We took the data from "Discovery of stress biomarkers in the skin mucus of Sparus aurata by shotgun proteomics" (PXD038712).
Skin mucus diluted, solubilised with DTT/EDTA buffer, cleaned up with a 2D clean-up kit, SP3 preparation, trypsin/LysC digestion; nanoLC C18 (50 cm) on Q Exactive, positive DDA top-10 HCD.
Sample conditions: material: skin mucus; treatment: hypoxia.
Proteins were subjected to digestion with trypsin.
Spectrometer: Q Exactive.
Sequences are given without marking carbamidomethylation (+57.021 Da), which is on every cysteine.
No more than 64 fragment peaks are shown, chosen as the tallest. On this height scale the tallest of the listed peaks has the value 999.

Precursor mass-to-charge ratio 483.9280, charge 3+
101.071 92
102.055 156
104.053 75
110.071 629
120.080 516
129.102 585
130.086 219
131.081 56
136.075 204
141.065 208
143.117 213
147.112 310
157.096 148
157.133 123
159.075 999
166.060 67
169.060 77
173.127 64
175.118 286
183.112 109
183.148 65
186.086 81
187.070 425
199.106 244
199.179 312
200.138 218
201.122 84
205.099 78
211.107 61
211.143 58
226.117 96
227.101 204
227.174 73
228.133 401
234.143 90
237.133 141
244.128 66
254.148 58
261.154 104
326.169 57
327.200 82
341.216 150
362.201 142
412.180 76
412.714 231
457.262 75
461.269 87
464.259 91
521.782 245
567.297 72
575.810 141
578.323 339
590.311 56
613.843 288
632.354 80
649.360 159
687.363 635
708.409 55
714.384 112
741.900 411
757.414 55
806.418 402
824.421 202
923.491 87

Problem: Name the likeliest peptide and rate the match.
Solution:
1. DALNLVHPEVTNK	near certain

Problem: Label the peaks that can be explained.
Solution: 102.055 is imm. E, 110.071 is imm. H, 129.102 is y1-H2O+, 130.086 is y1-NH3+, 131.081 is y2++, 147.112 is y1+, 159.075 is a2+, 169.060 is b2-H2O+, 173.127 is int(VT-CO), 183.112 is int(VT-H2O), 187.070 is b2+, 199.106 is int(PE-CO), 200.138 is int(LN-CO), 201.122 is int(VT), 227.101 is int(PE), 228.133 is int(LN), 237.133 is int(VH), 244.128 is y2-NH3+, 261.154 is y2+, 326.169 is int(PEV), 327.200 is int(NLV), 341.216 is int(LNL), 362.201 is y3+, 412.714 is y7++, 461.269 is y4+, 464.259 is int(NLVH), 567.297 is y10-NH3++, 575.810 is y10++, 590.311 is y5+, 632.354 is y11++, 687.363 is y6+, 806.418 is y7-H2O+, 824.421 is y7+, 923.491 is y8+

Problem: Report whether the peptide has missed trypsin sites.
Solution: None.